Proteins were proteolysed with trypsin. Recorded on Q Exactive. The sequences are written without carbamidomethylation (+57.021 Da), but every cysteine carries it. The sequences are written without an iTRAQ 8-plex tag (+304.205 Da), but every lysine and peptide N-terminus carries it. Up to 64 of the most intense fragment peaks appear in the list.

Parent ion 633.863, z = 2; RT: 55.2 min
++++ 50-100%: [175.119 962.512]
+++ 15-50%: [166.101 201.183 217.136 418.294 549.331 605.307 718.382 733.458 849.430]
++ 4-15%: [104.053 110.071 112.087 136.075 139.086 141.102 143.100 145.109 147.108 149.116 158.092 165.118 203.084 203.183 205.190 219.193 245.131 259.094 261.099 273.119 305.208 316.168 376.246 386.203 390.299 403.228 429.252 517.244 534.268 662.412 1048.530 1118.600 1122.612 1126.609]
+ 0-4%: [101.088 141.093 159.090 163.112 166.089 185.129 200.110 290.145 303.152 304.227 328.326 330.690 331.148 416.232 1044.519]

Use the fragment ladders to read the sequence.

Precursor record: m/z 633.863 | charge 2+ | neutral mass 1265.711 Da.

Series: y; read from: C-terminus; start: water plus a proton (19.018):
y1 175.119: +156.101 = R
y2 290.145: +115.026 = D
y3 403.228: +113.083 = L/I
y4 534.268: +131.040 = M
y5 605.307: +71.039 = A
y6 718.382: +113.075 = L/I
y7 849.430: +131.048 = M
Gap between the last y ion and the whole peptide (MH+): 417.29 = L/I with the terminal +304.21

b series from the N-terminal end, starting value H+ (1.007):
b1 418.294: +417.287 = L/I with the terminal +304.21
b2 549.331: +131.037 = M
b3 662.412: +113.081 = L/I
b4 733.458: +71.046 = A

The matching sequence is IMIAMLDR, which has a calculated mass of 1265.714 Da. These steps cannot tell L from I.

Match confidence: 0.99
Fragment matches:
175.12: y(1)
290.15: y(2)
403.23: y(3)
534.27: y(4)
605.31: y(5)
303.15: y(5)^2+
718.38: y(6)
849.43: y(7)
418.29: b(1)
549.33: b(2)
662.41: b(3)
733.46: b(4)
158.09: y(1)-NH3
273.12: y(2)-NH3
386.20: y(3)-NH3
517.24: y(4)-NH3
390.30: a(1)
185.13: internal-IA
203.08: internal-AM
217.14: internal-MI-CO
245.13: internal-MI
316.17: internal-MIA
429.25: internal-IAML
104.05: imm M
112.09: imm R-NH3